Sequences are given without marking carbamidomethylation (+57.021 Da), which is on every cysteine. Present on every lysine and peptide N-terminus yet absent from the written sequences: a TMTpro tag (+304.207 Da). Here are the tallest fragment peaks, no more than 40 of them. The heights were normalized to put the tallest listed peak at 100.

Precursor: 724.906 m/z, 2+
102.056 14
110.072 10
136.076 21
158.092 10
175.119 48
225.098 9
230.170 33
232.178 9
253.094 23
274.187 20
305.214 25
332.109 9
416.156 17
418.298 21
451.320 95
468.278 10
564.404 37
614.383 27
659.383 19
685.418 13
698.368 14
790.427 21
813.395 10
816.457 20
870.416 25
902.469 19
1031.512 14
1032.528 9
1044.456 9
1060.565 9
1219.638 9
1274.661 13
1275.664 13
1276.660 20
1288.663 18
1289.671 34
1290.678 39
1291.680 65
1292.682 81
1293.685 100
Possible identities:
* LENEVGNITR: near certain
Calculated mass: 1447.7955 Da
Backbone bonds with an ion: 5 of 9
Order not fixed by the main ion series: N3-E4, V5-N7, I8-T9
Peaks accounted for:
102.056 14 E immonium
110.072 10 ?
136.076 21 ?
158.092 10 y1-NH3+
175.119 48 y1+
225.098 9 ?
230.170 33 ?
232.178 9 ?
253.094 23 ?
274.187 20 ?
305.214 25 intact tag
332.109 9 ?
416.156 17 ?
418.298 21 b1+
451.320 95 ?
468.278 10 ?
564.404 37 ?
614.383 27 ?
659.383 19 y6+
685.418 13 ?
698.368 14 ?
790.427 21 b4+
813.395 10 ?
816.457 20 ?
870.416 25 ?
902.469 19 y8+
1031.512 14 y9+
1032.528 9 ?
1044.456 9 ?
1060.565 9 b7+
1219.638 9 ?
1274.661 13 ?
1275.664 13 ?
1276.660 20 ?
1288.663 18 ?
1289.671 34 ?
1290.678 39 ?
1291.680 65 ?
1292.682 81 ?
1293.685 100 ?

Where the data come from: The sample was sourced from Arabidopsis thaliana. The sample: material: seedlings; medium: MS solid medium. Proteolytic enzyme: trypsin. Instrument: Q Exactive HF (fragmentation by HCD).